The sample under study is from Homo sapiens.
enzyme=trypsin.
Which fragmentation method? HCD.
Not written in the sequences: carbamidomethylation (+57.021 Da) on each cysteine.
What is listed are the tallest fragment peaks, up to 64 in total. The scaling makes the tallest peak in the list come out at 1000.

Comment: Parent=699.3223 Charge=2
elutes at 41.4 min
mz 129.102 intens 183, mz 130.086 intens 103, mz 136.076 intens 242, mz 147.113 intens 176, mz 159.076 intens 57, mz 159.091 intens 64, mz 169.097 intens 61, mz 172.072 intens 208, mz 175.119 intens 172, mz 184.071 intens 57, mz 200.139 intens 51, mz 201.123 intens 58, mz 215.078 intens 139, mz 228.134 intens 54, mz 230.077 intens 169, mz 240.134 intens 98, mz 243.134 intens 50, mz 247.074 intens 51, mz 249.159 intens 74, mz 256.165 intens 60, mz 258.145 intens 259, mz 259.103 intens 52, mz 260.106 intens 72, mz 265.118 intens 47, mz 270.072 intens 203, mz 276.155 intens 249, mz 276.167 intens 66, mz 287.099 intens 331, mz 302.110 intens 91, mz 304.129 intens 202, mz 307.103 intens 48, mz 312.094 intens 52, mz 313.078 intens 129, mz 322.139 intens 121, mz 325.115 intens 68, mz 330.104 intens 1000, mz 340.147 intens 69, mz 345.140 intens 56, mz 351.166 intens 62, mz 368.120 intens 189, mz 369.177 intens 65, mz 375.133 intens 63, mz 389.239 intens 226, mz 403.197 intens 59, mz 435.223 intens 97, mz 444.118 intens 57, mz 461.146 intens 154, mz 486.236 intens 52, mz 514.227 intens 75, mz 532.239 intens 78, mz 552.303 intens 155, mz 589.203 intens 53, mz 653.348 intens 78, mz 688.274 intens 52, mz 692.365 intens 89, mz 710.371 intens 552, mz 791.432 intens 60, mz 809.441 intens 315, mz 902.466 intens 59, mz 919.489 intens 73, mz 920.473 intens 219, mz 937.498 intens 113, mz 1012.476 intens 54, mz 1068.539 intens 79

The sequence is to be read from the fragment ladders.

At charge 2+, a precursor m/z of 699.3223 gives a neutral mass of 1396.630 Da.

For the y series, read from the C-terminus and start from water plus a proton (19.018):
y1 147.113: +128.095 = K
y2 276.155: +129.042 = E
y3 389.239: +113.084 = L/I
y4 552.303: +163.064 = Y
y5 653.348: +101.045 = T
y6 710.371: +57.023 = G
y7 809.441: +99.070 = V
y8 937.498: +128.057 = Q
y9 1068.539: +131.041 = M
Delta (MH+ - last y): 329.10 = a stretch of undetermined residues

b series, N-terminal end first, starting from the mass of a proton (1.007):
b? 215.078: +214.071 = a stretch of undetermined residues
b? 330.104: +115.026 = D
b? 461.146: +131.042 = M
b? 589.203: +128.057 = Q
b? 688.274: +99.071 = V

Together the steps give [gap 214.071]DMQVGTYLEK, with each open stretch written as its mass. Any L could be I.

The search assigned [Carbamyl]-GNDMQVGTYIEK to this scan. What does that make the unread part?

214.071: [Carbamyl]-GN, 214.070 by calculation
Peptide mass: 1396.629 Da (calculated).

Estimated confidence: 99%
Ions assigned: y1 = 147.11; y2 = 276.16; y3 = 389.24; y4 = 552.30; y5 = 653.35; y6 = 710.37; y7 = 809.44; y8 = 937.50; y9 = 1068.54; b2 = 215.08; b3 = 330.10; b4 = 461.15; b5 = 589.20; b6 = 688.27; y1-H2O = 129.10; y1-NH3 = 130.09; y2-H2O = 258.15; y6-H2O = 692.37; y7-H2O = 791.43; y8-H2O = 919.49; y8-NH3 = 920.47; b3-H2O = 312.09; b3-NH3 = 313.08; b4-NH3 = 444.12; a3 = 302.11; internal-GT = 159.08; internal-QV-CO = 200.14; internal-QV = 228.13; internal-ND = 230.08; internal-IE = 243.13; internal-DM = 247.07; internal-MQ = 260.11; internal-TY = 265.12; internal-GTY-H2O = 304.13; internal-GTY = 322.14; internal-DMQ = 375.13; internal-GTYI = 435.22; Y immonium = 136.08